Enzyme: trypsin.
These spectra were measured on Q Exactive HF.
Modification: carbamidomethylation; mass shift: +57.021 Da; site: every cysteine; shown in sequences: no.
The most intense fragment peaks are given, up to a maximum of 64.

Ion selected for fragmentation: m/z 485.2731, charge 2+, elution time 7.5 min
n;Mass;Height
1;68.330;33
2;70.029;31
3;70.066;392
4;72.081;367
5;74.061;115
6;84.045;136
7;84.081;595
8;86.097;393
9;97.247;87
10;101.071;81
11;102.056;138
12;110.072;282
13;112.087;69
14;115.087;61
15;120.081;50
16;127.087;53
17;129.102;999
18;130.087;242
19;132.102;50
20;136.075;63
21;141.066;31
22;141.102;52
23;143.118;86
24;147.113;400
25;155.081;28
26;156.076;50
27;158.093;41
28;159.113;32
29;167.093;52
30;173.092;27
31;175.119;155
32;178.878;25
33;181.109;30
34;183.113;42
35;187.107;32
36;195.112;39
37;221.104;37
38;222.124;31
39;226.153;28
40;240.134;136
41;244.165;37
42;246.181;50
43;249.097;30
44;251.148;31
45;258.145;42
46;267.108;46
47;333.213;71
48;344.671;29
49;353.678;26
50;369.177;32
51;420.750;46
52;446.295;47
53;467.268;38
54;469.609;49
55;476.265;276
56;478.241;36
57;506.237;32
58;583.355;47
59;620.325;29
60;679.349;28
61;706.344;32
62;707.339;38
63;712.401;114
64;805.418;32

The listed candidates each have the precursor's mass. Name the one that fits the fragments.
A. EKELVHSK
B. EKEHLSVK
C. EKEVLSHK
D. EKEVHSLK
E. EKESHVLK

EKEHLSVK, choice B.

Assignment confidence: 0.99
Peak annotations: y1-H2O = 129.102; Imm-K-NH3 = 84.081; y1 = 147.113; Imm-L/I = 86.097; Imm-V = 72.081; Imm-H = 110.072; precursor-H2O++ = 476.265; y1-NH3 = 130.087; a1 = 102.056; b2-H2O = 240.134; Imm-E-H2O = 84.045; y6 = 712.401; y3 = 333.213; y2 = 246.181; y4 = 446.295; y5 = 583.355; y7++ = 420.750; EH internal = 267.108; b2 = 258.145; b6-NH3 = 707.339; b4-H2O = 506.237; SV internal = 187.107; b3-H2O = 369.177; b7-H2O = 805.418; SV-CO internal = 159.113; HL internal = 251.148; EH-H2O internal = 249.097; b6-H2O++ = 353.678